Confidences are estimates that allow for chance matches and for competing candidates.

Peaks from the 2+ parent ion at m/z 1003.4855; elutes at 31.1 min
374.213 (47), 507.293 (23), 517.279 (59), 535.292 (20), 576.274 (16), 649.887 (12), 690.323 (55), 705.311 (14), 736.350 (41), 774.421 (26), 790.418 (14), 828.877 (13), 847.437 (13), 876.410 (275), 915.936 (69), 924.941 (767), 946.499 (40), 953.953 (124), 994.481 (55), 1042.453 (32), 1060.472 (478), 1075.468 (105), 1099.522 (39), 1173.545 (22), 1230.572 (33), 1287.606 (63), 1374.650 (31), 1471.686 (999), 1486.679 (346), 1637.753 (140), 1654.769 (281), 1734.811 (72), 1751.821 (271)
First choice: VGPPP(+15.99)APSGGLPGTDNSDQAR (less likely, 30%); alternatively VGPP(+15.99)PAPSGGLPGTDNSDQAR (less likely, 30%); alternatively VGP(+15.99)PPAPSGGLPGTDNSDQAR (less likely, 15%)
The fragments leave the site open.
Measured neutral mass: 2004.956 Da
Assigned peaks under the best match: {"374.213": "y3", "507.293": "a6", "517.279": "b6-H2O", "535.292": "b6", "576.274": "y5", "690.323": "y6", "736.350": "y15++", "946.499": "b11", "953.953": "y20++", "994.481": "prec-H2O++", "1042.453": "y10-H2O", "1060.472": "y10", "1173.545": "y11", "1230.572": "y12", "1287.606": "y13", "1374.650": "y14", "1471.686": "y15", "1637.753": "y17-H2O", "1734.811": "y18-H2O"}

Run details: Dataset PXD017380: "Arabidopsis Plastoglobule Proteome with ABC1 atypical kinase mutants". The sample material stems from Arabidopsis thaliana. Conditions of this sample: strain: Col-0; time: 2.5 weeks growth; medium: soil, 16 hour photoperiod. Enzyme used for proteolysis: trypsin. MS instrument: Q Exactive.